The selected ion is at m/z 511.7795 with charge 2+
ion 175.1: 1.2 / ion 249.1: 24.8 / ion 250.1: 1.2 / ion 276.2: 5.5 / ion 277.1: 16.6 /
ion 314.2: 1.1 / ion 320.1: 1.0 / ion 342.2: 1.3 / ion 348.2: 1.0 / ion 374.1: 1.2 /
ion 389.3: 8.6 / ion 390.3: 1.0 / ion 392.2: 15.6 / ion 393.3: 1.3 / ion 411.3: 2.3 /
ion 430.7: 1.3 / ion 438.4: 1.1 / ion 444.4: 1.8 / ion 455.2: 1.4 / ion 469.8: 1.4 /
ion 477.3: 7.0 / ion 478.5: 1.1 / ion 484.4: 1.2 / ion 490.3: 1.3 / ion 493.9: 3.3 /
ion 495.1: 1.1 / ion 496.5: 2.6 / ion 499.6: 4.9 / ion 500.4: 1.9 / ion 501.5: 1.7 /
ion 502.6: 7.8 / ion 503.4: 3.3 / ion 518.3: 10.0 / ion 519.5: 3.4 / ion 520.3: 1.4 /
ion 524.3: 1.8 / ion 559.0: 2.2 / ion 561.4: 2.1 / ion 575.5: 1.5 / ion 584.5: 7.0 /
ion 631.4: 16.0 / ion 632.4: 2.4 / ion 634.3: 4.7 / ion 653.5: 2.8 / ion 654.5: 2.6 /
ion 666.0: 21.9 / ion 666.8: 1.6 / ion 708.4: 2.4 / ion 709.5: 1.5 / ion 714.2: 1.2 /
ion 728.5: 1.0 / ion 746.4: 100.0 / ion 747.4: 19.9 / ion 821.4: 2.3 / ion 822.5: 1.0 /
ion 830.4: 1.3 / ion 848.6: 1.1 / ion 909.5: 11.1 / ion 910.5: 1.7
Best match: IYDLELTR
Probability: 98%
Modified residues: none
Calculated mass: 1021.5444 Da
Precursor mass error: +0.0 ppm
Backbone bonds with an ion: 6 of 7
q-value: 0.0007
Identified fragments:
276.2: y2
389.3: y3
518.3: y4
631.4: y5
746.4: y6
909.5: y7
277.1: b2
392.2: b3
634.3: b5
249.1: a2
477.3: a4
390.3: y3 iso1
393.3: b3 iso1
519.5: y4 iso1
632.4: y5 iso1
910.5: y7 iso1

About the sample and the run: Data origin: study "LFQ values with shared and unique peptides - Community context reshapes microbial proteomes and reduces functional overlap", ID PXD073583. The sample: medium: YCFA medium. Protease used: trypsin. Fragmentation by CID. MS2 resolution: low (0.5 m/z tolerance).